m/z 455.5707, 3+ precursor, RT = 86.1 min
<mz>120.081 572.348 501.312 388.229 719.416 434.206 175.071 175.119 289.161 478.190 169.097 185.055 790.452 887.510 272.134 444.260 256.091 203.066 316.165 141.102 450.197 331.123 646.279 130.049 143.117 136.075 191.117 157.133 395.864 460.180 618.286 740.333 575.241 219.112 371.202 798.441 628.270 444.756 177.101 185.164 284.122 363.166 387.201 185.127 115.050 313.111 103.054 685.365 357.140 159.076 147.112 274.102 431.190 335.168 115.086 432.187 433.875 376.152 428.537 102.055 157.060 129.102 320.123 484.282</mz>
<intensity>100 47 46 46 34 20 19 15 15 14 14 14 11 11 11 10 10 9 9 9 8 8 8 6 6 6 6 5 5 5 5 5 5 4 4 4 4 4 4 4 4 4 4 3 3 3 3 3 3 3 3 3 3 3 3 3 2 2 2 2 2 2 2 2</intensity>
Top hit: DSAGFPAFALVNR
Assignment confidence: 99%
Alternatives: none in contention
Molecular formula: C62H93N17O18
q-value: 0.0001
Observed mass: 1363.690 Da
Ion assignments:
imm F: 120.08
PA-CO internal: 141.10
AL-CO internal: 157.13
SA internal: 159.08
PA internal: 169.10
a2: 175.07
y1: 175.12
b2-H2O: 185.06
AL internal: 185.13
AF-CO internal: 191.12
b2: 203.07
AF internal: 219.11
b3-H2O: 256.09
y2-NH3: 272.13
b3: 274.10
y2: 289.16
b4-H2O: 313.11
FPA internal: 316.17
b4: 331.12
SAGF internal: 363.17
y3-NH3: 371.20
PAFA internal: 387.20
y3: 388.23
y8++: 444.26
a5: 450.20
b5-H2O: 460.18
b5: 478.19
y4-NH3: 484.28
y4: 501.31
y5: 572.35
b6: 575.24
a7: 618.29
b7-H2O: 628.27
b7: 646.28
y6: 719.42
y7: 790.45
y8: 887.51

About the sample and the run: The sample was taken from Marchantia polymorpha. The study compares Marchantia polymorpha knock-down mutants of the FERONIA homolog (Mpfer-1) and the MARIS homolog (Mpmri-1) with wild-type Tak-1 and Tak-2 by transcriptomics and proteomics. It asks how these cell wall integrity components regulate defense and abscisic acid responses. Conditions of this sample: run type: fraction series; material: thallus with rhizoids; pooled conditions: Tak-1, Tak-2, Mpfer-1, Mpmri-1; extract: strong cation exchange fractionation; fraction: SCX fraction 7. Enzyme: trypsin. Mass spectrometer Q Exactive Plus, fragmentation HCD.